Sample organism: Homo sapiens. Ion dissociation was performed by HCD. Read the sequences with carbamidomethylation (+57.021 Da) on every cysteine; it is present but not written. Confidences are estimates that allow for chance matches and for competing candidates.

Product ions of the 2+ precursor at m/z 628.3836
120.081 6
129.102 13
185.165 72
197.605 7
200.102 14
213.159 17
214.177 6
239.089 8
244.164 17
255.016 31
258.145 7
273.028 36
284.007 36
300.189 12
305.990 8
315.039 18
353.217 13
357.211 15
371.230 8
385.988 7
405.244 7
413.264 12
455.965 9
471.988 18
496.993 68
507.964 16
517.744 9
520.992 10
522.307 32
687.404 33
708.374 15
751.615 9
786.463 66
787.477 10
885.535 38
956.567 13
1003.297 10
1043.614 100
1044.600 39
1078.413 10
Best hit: VISAVVDSIKPK
Reliability: 99%
Could also be: none found
Modifications: none
Molecular formula: C57H102N14O17
Backbone bonds with an ion: 6 of 11
Protein: Phospholipase A and acyltransferase 5 (PLAAT5, Q96KN8)
Position in protein: 264-275
Neutral mass: 1254.753 Da
Peak assignments:
120.081 6 n/a
129.102 13 y(1)-H2O+
185.165 72 a(2)+
197.605 7 n/a
200.102 14 n/a
213.159 17 b(2)+
214.177 6 n/a
239.089 8 n/a
244.164 17 y(2)+
255.016 31 n/a
258.145 7 int SAV
273.028 36 n/a
284.007 36 n/a
300.189 12 b(3)+
305.990 8 n/a
315.039 18 n/a
353.217 13 b(4)-H2O+
357.211 15 int SAVV
371.230 8 b(4)+
385.988 7 n/a
405.244 7 n/a
413.264 12 n/a
455.965 9 n/a
471.988 18 n/a
496.993 68 n/a
507.964 16 n/a
517.744 9 n/a
520.992 10 n/a
522.307 32 y(10)++
687.404 33 y(6)+
708.374 15 n/a
751.615 9 n/a
786.463 66 y(7)+
787.477 10 n/a
885.535 38 y(8)+
956.567 13 y(9)+
1003.297 10 n/a
1043.614 100 y(10)+
1044.600 39 n/a
1078.413 10 n/a